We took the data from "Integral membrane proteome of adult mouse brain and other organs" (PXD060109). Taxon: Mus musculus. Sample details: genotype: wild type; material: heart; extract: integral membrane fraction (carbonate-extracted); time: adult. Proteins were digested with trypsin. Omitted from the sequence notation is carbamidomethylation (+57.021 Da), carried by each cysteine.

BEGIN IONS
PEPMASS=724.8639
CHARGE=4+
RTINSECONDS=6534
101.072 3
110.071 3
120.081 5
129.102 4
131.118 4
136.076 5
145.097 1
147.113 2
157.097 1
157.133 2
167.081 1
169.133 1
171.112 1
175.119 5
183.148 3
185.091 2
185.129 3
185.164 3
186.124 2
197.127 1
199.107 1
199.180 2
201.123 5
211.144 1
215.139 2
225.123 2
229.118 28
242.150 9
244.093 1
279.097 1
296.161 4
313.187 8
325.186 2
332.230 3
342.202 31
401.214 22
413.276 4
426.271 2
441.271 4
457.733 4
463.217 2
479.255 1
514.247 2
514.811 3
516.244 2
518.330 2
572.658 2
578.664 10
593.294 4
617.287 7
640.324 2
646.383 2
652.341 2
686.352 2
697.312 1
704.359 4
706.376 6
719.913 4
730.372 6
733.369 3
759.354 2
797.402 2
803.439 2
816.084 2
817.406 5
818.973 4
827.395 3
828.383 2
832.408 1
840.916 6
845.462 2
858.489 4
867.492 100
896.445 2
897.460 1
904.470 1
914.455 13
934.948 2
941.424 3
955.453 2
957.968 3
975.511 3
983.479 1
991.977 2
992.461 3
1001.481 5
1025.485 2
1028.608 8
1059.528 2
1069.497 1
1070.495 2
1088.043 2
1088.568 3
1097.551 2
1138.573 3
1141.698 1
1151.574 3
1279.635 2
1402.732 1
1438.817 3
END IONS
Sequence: LQALYDPINPDRETLDQPSLTDPER (50%); IQALYDPINPDRETLDQPSLTDPER (50%)
The sequence fits with Ile and with Leu.
Measured neutral mass: 2895.426 Da
Fragment matches under the best match: 101.072 immonium Q, 136.076 immonium Y, 175.119 y1, 225.123 b2-NH3, 242.150 b2, 296.161 b3-NH3, 313.187 b3, 325.186 int(PIN), 401.214 y3, 426.271 b4, 457.733 y8++, 463.217 int(ALYD), 514.247 int(PSLTD), 516.244 y4, 617.287 y5, 704.359 b6, 730.372 y6, 817.406 y7, 896.445 y8-H2O, 897.460 b8-NH3, 914.455 y8, 934.948 y16++, 983.479 b17-NH3++, 1025.485 y9-NH3, 1088.043 y19-H2O++